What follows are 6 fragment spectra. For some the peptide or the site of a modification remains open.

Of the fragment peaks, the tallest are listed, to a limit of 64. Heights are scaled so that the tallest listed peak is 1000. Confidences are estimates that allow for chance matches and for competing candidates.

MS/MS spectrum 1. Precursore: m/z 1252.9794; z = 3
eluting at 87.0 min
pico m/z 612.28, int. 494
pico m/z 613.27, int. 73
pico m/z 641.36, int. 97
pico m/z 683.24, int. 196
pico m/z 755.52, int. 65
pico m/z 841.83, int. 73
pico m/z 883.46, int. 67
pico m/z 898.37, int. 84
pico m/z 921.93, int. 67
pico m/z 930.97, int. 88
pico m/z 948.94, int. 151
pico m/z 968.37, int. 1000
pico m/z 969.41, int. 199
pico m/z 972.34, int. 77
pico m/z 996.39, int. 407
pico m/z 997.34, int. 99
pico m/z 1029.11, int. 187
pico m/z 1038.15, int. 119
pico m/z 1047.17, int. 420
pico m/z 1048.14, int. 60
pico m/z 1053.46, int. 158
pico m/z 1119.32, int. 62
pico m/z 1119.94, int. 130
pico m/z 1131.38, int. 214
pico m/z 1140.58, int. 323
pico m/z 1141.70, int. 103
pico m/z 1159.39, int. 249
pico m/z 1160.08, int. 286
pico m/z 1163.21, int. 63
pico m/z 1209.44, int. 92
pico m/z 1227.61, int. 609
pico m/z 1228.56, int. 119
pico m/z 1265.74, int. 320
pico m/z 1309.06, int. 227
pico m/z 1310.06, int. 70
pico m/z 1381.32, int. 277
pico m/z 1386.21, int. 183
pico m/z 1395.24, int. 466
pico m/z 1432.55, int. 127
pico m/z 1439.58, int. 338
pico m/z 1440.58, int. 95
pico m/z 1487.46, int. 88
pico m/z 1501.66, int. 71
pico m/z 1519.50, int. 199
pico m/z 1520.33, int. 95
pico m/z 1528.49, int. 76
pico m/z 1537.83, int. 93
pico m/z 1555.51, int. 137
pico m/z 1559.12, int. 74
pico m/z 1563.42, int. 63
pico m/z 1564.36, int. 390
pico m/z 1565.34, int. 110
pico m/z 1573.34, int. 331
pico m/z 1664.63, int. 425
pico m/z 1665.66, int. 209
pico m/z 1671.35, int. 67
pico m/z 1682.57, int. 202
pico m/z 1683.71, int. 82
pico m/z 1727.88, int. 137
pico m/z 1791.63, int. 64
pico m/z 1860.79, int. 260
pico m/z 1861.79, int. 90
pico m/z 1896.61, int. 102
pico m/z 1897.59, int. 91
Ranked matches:
* [TMT6plex]-VQAINQLGSSPDPQPVTLYSGEDYPSTAPVIQR - 99%
Modifications: a TMT 6/10/11-plex tag on the N-terminus; Molecular formula: C163[13C]4H263N42[15N]O55; Precursor mass error: -1.2 ppm; Precursor neutral mass: 3755.916 Da
Assigned peaks:
968.37,y9
1227.61,b10
612.28,y5
1395.24,b24^2
1664.63,b14
1047.17,y19^2
996.39,b7
1564.36,b28-18^2
1439.58,b12
1573.34,b28^2
1140.58,b9
1265.74,y23^2
1381.32,y26^2
1860.79,b16
1159.39,y21^2
1309.06,y24^2
1131.38,y10
1665.66,b14 M+1
1682.57,y15
1519.50,y14
969.41,y9 M+1
683.24,y6
1029.11,b18-18^2
1386.21,b24-18^2
1053.46,b8
948.94,y17^2
1727.88,b31^2
1119.94,b19^2
1432.55,y13
1228.56,b10 M+1
1141.70,b9 M+1
1896.61,y17
997.34,b7 M+1
641.36,b4
1520.33,y14 M+1
1440.58,b12 M+1
1537.83,b27^2
1209.44,b10-18
1897.59,y17 M+1
1861.79,b16 M+1
1487.46,b26^2
930.97,b16^2
898.37,y16^2
1683.71,y15 M+1
972.34,b17-18^2
1528.49,b27-18^2
1559.12,y29^2
841.83,y15^2
1671.35,b30^2
883.46,b6
921.93,b16-18^2
1791.63,b32^2
1163.21,b20^2

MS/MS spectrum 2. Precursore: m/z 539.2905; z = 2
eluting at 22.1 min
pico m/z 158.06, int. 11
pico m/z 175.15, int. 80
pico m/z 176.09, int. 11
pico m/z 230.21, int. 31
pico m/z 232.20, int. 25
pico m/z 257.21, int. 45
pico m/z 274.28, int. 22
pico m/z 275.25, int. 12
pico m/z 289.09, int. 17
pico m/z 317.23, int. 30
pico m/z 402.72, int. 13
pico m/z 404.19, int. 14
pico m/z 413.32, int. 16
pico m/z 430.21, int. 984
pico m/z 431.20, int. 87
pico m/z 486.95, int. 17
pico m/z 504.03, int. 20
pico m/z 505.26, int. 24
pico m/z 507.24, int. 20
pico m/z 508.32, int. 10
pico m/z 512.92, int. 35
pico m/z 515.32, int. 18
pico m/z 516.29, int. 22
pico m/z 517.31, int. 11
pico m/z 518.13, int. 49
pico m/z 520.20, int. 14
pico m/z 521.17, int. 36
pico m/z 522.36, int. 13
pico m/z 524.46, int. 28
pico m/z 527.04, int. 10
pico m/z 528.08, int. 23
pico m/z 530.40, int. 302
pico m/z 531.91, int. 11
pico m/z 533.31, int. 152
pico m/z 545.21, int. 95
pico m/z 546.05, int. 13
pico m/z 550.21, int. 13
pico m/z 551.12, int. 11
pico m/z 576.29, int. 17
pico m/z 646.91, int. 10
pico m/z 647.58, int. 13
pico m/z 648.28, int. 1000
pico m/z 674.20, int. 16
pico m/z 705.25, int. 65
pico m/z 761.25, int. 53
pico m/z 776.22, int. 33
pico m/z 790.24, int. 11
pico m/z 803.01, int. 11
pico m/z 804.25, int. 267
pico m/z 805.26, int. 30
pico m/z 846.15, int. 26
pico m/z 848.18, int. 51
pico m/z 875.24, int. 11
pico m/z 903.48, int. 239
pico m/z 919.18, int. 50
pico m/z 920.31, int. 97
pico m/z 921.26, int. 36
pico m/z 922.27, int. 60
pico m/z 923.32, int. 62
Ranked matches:
* [TMT6plex]-SSEDGVVR - 99%
Modifications: a TMT 6/10/11-plex tag on the N-terminus; Molecular formula: C41[13C]4H77N12[15N]O17; Precursor mass error: -0.0 ppm; Precursor neutral mass: 1076.566 Da
Assigned peaks:
648.28,b4
430.21,y4
530.40,prec-18^2
804.25,b6
903.48,b7
533.31,b3
545.21,y5
431.20,y4 M+1
175.15,y1
705.25,b5
761.25,y7
257.21,y2-17
805.26,b6 M+1
317.23,b1
505.26,a3
274.28,y2
546.05,y5 M+1

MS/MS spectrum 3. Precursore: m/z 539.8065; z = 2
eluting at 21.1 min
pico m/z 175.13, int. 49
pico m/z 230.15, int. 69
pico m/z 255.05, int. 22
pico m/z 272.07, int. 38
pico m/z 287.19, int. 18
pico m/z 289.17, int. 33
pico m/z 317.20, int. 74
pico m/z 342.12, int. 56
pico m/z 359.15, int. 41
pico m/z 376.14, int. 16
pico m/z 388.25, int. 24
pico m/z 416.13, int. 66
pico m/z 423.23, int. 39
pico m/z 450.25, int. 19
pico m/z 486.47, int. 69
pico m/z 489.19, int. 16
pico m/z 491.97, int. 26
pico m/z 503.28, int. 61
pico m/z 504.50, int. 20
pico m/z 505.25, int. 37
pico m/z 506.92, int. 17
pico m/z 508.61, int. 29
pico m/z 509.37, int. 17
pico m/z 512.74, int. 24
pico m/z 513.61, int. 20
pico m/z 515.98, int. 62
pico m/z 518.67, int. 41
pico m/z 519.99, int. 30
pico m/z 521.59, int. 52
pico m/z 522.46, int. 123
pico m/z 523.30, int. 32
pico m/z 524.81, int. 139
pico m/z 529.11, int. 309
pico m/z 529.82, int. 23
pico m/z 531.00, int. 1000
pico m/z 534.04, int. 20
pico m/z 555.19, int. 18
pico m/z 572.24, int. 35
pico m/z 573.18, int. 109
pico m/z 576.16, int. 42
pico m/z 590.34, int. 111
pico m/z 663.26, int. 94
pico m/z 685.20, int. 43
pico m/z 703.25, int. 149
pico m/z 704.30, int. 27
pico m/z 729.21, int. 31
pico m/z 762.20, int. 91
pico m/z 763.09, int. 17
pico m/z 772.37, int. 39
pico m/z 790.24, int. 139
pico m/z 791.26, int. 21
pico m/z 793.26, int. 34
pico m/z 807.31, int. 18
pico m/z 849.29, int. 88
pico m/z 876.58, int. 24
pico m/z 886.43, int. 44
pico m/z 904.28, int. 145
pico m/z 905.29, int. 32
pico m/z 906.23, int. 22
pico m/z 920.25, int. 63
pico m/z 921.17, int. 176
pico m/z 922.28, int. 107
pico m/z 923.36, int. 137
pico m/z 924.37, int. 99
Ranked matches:
* [TMT6plex]-SVSSLSNR - 99%
Modifications: a TMT 6/10/11-plex tag on the N-terminus; Molecular formula: C41[13C]4H80N13[15N]O16; Precursor mass error: +0.3 ppm; Precursor neutral mass: 1077.598 Da
Assigned peaks:
531.00,prec-18^2
703.25,b5
904.28,b7
790.24,b6
590.34,b4
663.26,y6
762.20,y7
317.20,b1
416.13,b2
503.28,b3
175.13,y1
886.43,b7-18
685.20,b5-18
576.16,y5
772.37,b6-18
272.07,y2-17
572.24,b4-18
905.29,b7 M+1
704.30,b5 M+1
388.25,a2
791.26,b6 M+1
763.09,y7 M+1
376.14,y3

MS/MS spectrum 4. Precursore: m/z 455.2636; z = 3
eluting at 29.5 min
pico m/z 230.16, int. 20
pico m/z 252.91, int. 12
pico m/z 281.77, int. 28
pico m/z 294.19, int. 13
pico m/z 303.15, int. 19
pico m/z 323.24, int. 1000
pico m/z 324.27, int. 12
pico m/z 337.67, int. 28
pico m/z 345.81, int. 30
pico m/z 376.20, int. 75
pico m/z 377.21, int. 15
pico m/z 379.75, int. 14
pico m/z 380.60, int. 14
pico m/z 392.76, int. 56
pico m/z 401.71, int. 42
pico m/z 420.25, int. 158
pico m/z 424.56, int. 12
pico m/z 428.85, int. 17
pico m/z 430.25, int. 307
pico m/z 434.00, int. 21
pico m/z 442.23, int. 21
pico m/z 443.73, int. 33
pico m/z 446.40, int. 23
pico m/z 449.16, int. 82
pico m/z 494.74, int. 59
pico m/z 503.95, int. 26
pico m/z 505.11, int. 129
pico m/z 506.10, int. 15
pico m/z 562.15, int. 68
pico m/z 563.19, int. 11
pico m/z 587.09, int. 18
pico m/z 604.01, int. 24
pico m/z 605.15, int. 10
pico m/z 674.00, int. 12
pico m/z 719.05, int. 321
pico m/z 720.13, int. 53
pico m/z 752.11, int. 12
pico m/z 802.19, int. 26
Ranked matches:
* [TMT6plex]-QM[Oxidation]GQNLAK[TMT6plex] - 80%
* something unlisted - 20%
Precursor neutral mass: 1362.769 Da
Assigned peaks:
430.25,y6^2
505.11,b2
449.16,prec-18^3
376.20,y1
562.15,b3
401.71,y5^2
345.81,b4^2
337.67,y4^2
802.19,y5
503.95,y7^2
377.21,y1 M+1
506.10,b2 M+1
563.19,b3 M+1

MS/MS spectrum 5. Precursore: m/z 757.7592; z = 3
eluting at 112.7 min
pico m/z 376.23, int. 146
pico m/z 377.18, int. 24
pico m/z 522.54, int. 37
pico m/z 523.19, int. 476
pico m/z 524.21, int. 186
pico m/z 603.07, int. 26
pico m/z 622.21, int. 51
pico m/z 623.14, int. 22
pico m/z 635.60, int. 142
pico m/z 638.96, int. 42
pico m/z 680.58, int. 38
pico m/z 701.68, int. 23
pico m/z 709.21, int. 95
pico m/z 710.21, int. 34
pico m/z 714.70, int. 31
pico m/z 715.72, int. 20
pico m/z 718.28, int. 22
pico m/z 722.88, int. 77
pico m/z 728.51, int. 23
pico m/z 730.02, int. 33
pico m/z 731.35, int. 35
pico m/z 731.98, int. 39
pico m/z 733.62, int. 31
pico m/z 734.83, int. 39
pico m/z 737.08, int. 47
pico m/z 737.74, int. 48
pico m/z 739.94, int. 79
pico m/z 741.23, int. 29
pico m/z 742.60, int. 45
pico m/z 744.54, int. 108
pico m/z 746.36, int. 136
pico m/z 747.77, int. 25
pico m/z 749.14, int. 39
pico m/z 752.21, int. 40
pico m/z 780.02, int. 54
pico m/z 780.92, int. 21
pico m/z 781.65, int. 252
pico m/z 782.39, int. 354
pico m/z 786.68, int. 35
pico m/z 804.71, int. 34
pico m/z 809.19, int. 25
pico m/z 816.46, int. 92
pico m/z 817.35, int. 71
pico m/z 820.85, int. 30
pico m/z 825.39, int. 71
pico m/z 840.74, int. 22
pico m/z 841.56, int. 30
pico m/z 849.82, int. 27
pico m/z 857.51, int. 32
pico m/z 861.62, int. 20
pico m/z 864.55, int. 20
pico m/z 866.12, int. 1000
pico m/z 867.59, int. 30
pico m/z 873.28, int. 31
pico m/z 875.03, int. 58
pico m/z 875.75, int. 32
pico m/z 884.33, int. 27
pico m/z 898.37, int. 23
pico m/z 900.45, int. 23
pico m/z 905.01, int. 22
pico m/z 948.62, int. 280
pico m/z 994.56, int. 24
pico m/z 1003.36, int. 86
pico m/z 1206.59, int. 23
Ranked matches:
* [TMT6plex]-NEYLLTLEATNASVFK[TMT6plex] - 90%
Modifications: a TMT 6/10/11-plex tag on the N-terminus and a TMT 6/10/11-plex tag on K16; Molecular formula: C98[13C]8H169N21[15N]2O31; Precursor mass error: -0.3 ppm; Precursor neutral mass: 2270.256 Da
Assigned peaks:
866.12,b14-18^2
523.19,y2
782.39,b12^2
948.62,b15^2
524.21,y2 M+1
376.23,y1
746.36,b11^2
709.21,y4
816.46,b13-18^2
622.21,y3
749.14,b4
710.21,y4 M+1
377.18,y1 M+1
623.14,y3 M+1

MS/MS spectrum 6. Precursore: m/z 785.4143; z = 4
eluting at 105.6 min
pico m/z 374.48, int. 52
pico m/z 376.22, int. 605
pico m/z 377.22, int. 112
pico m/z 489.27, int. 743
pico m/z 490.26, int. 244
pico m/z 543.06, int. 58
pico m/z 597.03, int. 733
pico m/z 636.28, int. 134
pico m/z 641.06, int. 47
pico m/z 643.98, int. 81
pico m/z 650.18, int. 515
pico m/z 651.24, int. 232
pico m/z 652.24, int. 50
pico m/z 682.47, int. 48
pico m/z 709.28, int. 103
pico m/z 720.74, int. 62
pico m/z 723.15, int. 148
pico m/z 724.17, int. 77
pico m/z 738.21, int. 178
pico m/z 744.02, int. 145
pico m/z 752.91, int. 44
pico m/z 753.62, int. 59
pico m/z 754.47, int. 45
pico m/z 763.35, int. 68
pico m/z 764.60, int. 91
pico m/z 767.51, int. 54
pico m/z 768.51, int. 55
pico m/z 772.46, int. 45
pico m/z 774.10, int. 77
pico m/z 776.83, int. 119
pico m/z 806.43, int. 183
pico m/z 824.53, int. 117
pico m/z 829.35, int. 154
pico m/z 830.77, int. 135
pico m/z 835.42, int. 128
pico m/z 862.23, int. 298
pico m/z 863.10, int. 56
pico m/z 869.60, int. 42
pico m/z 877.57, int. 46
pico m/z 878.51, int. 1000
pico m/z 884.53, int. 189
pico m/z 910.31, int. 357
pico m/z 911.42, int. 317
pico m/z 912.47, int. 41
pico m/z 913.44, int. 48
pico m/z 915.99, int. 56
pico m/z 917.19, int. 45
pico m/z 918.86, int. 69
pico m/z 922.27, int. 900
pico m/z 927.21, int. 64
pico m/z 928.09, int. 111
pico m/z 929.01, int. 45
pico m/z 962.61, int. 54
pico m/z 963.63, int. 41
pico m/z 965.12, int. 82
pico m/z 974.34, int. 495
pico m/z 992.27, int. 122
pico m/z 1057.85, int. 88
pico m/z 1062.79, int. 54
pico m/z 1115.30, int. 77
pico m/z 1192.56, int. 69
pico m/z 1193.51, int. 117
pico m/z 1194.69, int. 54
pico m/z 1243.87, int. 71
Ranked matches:
* [TMT6plex]-LPPIPYPNAPC[Carbamidomethyl]FNNVAEYESFLK[TMT6plex] - 90%
Modifications: a TMT 6/10/11-plex tag on the N-terminus, carbamidomethylation on C11 and a TMT 6/10/11-plex tag on K23; Molecular formula: C142[13C]8H222N30[15N]2O39S; Precursor mass error: -0.7 ppm; Precursor neutral mass: 3137.628 Da
Assigned peaks:
489.27,y2
376.22,y1
650.18,b4
974.34,y14^2
910.31,b6
490.26,y2 M+1
651.24,b4 M+1
723.15,y4
636.28,y3
835.42,y5-17
377.22,y1 M+1
724.17,y4 M+1
1192.56,b9
962.61,b15^2

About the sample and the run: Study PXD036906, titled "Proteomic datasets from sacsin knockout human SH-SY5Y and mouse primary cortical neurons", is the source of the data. Material from Mus musculus was analysed. The peptides result from digestion with trypsin. Precursors were fragmented using CID. MS2 resolution: low (0.5 m/z tolerance).